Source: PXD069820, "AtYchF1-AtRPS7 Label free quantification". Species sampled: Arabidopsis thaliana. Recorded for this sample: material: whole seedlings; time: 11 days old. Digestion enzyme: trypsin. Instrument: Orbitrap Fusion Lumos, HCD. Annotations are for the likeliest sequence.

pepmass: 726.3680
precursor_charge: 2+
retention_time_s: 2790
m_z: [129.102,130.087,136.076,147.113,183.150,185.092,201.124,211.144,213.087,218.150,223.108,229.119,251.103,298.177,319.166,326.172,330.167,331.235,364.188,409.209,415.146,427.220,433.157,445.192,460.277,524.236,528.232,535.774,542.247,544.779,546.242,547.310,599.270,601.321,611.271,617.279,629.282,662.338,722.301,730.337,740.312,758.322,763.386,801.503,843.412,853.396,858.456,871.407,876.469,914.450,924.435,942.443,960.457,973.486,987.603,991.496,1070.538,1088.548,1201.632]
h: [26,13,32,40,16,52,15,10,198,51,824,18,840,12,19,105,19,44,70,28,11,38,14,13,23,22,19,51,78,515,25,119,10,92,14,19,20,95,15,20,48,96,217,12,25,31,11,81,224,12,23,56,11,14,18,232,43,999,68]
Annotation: 147.11 -> y1, 218.15 -> y2, 331.24 -> y3, 460.28 -> y4, 547.31 -> y5, 662.34 -> y6, 763.39 -> y7, 876.47 -> y8, 991.50 -> y9, 1088.55 -> y10, 544.78 -> y10^2+, 1201.63 -> y11, 601.32 -> y11^2+, 251.10 -> b2, 364.19 -> b3, 129.10 -> y1-H2O, 130.09 -> y1-NH3, 201.12 -> y2-NH3, 858.46 -> y8-H2O, 973.49 -> y9-H2O, 1070.54 -> y10-H2O, 535.77 -> y10-H2O^2+, 223.11 -> a2, 183.15 -> LP-CO internal, 185.09 -> PD-CO internal, 211.14 -> LP internal, 213.09 -> PD internal, 229.12 -> DL internal, 326.17 -> LPD internal, 330.17 -> DLT internal, 427.22 -> PDLT internal, 433.16 -> TDSE internal, 445.19 -> DLTD internal, 542.25 -> PDLTD internal, 629.28 -> PDLTDS internal, 136.08 -> immonium Y
Candidate peptides:
1. SYLPDLTDSELAK - almost certain, 99%
PTMs: none
Error: +1.6 ppm
Share of listed intensity explained: 89%
Bonds covered: 11 of 12
Neutral mass: 1450.721 Da
Peptide ends: one end was not made by the enzyme
Residues the ladder does not order: S1-Y2